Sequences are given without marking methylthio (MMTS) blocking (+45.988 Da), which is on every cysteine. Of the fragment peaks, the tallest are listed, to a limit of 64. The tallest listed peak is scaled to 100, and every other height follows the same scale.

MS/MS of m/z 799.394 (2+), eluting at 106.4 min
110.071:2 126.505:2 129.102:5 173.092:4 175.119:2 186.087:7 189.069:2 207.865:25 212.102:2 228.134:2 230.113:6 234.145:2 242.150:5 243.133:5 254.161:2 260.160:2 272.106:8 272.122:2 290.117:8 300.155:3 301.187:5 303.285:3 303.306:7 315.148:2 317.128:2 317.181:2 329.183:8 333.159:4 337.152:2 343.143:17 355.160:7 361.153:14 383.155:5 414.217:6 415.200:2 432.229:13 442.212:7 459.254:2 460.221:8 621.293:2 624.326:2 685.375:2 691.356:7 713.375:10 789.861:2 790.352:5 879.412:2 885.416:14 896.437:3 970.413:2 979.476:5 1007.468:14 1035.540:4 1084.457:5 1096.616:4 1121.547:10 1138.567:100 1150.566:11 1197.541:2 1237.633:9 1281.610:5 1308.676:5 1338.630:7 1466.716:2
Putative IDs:
1. MGTAVPRPPQDMGQL (firm, 99%)
Monoisotopic mass: 1596.7752 Da
Protein match: Splicing factor 3B subunit 2 (Sf3b2, Q3UJB0)
Residues: 182-196
Species: Mus musculus
Measured neutral mass: 1596.773 Da
Order taken from the database: M1-G2, P6-R7, P8-Q10, Q14-L15
Fragment assignments:
- 260.160: y2
- 317.181: y3
- 885.416: y8
- 1138.567: y10
- 1237.633: y11
- 1308.676: y12
- 189.069: b2
- 290.117: b3
- 361.153: b4
- 460.221: b5
- 713.375: b7
- 1035.540: b10
- 1150.566: b11
- 1281.610: b12
- 1338.630: b13
- 242.150: y2-18
- 243.133: y2-17
- 300.155: y3-17
- 1121.547: y10-17
- 272.106: b3-18
- 343.143: b4-18
- 442.212: b5-18
- 333.159: a4
- 432.229: a5
- 173.092: internal-TA
- 186.087: internal-GQ
- 212.102: internal-GTA-18
- 230.113: internal-GTA
- 254.161: internal-PR
- 317.128: internal-MGQ
- 329.183: internal-GTAV
- 691.356: internal-PRPPQD

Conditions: Origin (species): Mus musculus. Sample conditions: strain: TSGFP trophoblast stem cell line; material: trophoblast stem cells; genotype: Tbl1x-3xFlag overexpression; treatment: PD0325901; dose: 3 µM; extract: anti-FLAG co-immunoprecipitation of nuclear extract, on-bead digest; method: Q Exactive HF. Protease used: trypsin. The technique used to fragment the peptides was HCD.